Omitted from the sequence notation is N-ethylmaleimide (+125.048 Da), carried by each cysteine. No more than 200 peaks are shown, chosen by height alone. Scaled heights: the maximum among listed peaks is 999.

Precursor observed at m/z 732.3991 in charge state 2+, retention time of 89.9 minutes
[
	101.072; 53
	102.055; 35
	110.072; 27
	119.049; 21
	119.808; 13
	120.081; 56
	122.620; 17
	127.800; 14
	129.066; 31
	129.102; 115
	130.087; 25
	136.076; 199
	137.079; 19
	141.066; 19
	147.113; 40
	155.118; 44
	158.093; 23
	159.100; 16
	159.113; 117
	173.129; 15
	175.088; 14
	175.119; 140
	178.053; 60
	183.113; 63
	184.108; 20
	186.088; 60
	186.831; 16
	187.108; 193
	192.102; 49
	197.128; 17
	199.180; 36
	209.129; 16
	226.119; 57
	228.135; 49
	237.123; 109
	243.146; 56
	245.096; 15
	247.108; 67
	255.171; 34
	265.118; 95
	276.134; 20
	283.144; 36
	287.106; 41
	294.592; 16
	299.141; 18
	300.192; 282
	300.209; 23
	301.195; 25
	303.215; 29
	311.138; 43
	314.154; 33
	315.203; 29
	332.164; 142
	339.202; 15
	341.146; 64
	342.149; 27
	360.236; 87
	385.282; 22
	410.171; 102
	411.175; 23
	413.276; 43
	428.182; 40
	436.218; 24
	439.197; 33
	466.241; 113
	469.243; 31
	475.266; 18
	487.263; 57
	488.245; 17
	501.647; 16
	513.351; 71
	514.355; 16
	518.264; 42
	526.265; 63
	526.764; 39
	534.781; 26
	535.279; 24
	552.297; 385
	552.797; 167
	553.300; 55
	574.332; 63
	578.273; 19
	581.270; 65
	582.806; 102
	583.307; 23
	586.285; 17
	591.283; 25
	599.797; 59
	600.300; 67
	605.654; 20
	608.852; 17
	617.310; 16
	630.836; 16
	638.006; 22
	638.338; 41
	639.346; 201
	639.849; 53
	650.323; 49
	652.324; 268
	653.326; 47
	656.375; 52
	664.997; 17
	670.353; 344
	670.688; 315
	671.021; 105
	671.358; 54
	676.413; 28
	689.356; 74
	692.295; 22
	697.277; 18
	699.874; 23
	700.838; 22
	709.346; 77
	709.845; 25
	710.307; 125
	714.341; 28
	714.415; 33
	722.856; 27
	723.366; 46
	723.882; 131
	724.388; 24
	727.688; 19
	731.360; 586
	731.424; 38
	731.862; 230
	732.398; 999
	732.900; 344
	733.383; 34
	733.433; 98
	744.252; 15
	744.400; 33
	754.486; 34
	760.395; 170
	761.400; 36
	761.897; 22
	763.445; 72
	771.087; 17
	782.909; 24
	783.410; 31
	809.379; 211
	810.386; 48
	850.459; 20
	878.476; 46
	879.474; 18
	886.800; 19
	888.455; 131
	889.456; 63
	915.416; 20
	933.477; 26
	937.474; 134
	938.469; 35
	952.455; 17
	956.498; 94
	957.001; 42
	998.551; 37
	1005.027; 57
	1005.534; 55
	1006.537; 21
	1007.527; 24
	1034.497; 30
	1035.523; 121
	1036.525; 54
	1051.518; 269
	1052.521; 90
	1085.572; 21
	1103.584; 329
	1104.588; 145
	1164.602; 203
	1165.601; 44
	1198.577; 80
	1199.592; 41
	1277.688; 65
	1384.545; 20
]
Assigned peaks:
* 175.12 = y1 +R
* 466.24 = y3 +YQ
* 581.27 = y4 +D
* 710.31 = y5 +E
* 809.38 = y6 +V
* 937.47 = y7 +K
* 469.24 = y7++
* 1051.52 = y8 +N
* 526.27 = y8++
* 1164.60 = y9 +I
* 582.81 = y9++
* 1277.69 = y10 +I
* 639.35 = y10++
* 187.11 = b2 +SV
* 300.19 = b3 +I
* 413.28 = b4 +I
* 754.49 = b7 +NKV
* 998.55 = b9 +ED
* 158.09 = y1-NH3
* 692.30 = y5-H2O
* 1034.50 = y8-NH3
* 630.84 = y10-NH3++
* 159.11 = a2
* 385.28 = a4
* 723.88 = parent-NH3++
* 732.40 = parent++
* 101.07 = imm(Q)
* 102.06 = imm(E)
* 136.08 = imm(Y)
* 137.08 = imm(Y) M+1
* 301.20 = b3 M+1
* 526.76 = y8++ M+1
* 583.31 = y9++ M+1
* 639.85 = y10++ M+1
* 724.39 = parent-NH3++ M+1
* 732.90 = parent++ M+1
* 810.39 = y6 M+1
* 938.47 = y7 M+1
* 1052.52 = y8 M+1
* 1165.60 = y9 M+1
Putative peptide: SVIINKVEDYQR
Assignment confidence: 99%
Next best: nothing close
Elemental formula: C64H106N18O21
Monoisotopic mass: 1462.7780 Da
Precursor error: +3.9 ppm
Cleavages seen: 9 of 11
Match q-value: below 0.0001
Source protein: Kinesin-like kinetochore motor protein CENP-meta (cmet, Q9NCG0)
Location: 1056-1067
Species: Drosophila melanogaster
Probable co-eluting peptide: YTYFQADVDGKR, 2+, precursor 731.85. Ions: b2 265.12, y2 303.22, y3 360.24, b3 428.18, y4 475.27, y5 574.33, y6 689.36, y7 760.40, y8 888.46, y9 1035.52

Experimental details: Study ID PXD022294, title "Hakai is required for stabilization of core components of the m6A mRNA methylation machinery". The sample analysed here came from Drosophila melanogaster. Experimental condition: strain: S2R+; material: cells; genotype: control knockdown (lacZ dsRNA). Protease: trypsin. Note that the data were acquired on Q Exactive Plus with HCD fragmentation.